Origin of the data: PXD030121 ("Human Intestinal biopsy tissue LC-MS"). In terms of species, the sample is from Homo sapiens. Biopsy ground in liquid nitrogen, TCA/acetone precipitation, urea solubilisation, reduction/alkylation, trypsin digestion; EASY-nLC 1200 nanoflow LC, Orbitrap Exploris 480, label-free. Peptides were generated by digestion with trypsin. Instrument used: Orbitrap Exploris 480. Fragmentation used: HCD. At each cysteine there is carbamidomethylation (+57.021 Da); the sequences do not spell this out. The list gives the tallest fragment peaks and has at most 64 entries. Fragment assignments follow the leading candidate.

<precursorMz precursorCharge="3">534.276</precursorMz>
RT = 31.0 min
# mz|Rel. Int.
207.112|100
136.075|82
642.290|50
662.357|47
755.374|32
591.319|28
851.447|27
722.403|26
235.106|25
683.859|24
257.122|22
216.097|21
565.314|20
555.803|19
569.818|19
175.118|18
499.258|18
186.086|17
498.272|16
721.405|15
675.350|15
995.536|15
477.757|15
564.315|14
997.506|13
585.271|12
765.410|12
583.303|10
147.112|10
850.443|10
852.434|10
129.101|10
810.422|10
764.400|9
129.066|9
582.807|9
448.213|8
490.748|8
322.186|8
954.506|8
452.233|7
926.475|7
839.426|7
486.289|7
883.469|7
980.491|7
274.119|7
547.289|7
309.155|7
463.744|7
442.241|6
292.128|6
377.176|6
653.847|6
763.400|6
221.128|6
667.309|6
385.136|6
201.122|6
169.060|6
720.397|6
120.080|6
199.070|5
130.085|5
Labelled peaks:
136.075  imm(Y)
175.118  y1
186.086  int GQ
207.112  a2
216.097  y4-NH3 2+
235.106  b2
257.122  int GQA
274.119  b3-H2O
292.128  b3
377.176  y3
448.213  y4
463.744  y8 2+
490.748  y9-NH3 2+
499.258  y9 2+
547.289  y10-NH3 2+
555.803  y10 2+
582.807  y11-NH3 2+
585.271  y5
591.319  y11 2+
642.290  y6
675.350  b7
683.859  y13 2+
755.374  y7
926.475  y8
980.491  y9-NH3
997.506  y9
Rank 1: AYGQALAK[Carbamyl]LGHASDR
Conf.: 90%
Elemental formula: C68H109N23O22; Calculated monoisotopic mass: 1599.8118 Da; Matched intensity: 57%; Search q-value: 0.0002; Protein match: Transketolase (TKT, P29401); Position in protein: 320-334; Protein's organism: Homo sapiens; Order not fixed by the main ion series: A1-Y2, S13-D14